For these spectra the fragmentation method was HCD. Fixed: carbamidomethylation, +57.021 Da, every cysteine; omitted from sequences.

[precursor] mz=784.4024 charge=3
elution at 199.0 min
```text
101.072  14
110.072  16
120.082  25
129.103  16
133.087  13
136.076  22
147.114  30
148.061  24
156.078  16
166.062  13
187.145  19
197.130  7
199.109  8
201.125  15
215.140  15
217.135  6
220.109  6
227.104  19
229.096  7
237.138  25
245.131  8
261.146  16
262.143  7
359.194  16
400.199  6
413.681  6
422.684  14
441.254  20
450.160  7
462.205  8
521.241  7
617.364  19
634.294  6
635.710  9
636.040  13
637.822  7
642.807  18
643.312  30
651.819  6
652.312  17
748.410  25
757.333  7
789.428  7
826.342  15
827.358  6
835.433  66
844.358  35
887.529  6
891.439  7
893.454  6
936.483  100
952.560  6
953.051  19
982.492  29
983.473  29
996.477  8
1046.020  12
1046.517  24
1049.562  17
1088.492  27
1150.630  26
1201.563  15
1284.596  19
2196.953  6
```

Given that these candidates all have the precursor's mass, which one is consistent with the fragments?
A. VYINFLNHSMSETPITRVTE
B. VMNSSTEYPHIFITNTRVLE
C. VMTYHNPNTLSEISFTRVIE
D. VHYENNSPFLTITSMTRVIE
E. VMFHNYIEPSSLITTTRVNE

Selected: D, VHYENNSPFLTITSMTRVIE.

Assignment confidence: near certain, 99%
Fragment matches:
imm H 110.072
imm F 120.082
imm Y 136.076
y1 148.061
int LT-CO 187.145
int LT-H2O 197.130
int LT 215.140
int PF-CO 217.135
int NN 229.096
b2 237.138
int PF 245.131
y2 261.146
b3 400.199
b7-H2O 2+ 413.681
b7 2+ 422.684
b8-H2O 2+ 462.205
y5 617.364
b11-H2O 2+ 642.807
b11 2+ 651.819
y6 748.410
b6 757.333
y14-NH3 2+ 789.428
b7-H2O 826.342
y7 835.433
b7 844.358
y8 936.483
b17 2+ 996.477
b18 2+ 1046.020
b18 2+ isotope 1046.517
y9 1049.562
b9 1088.492
y10 1150.630
b10 1201.563
b11-H2O 1284.596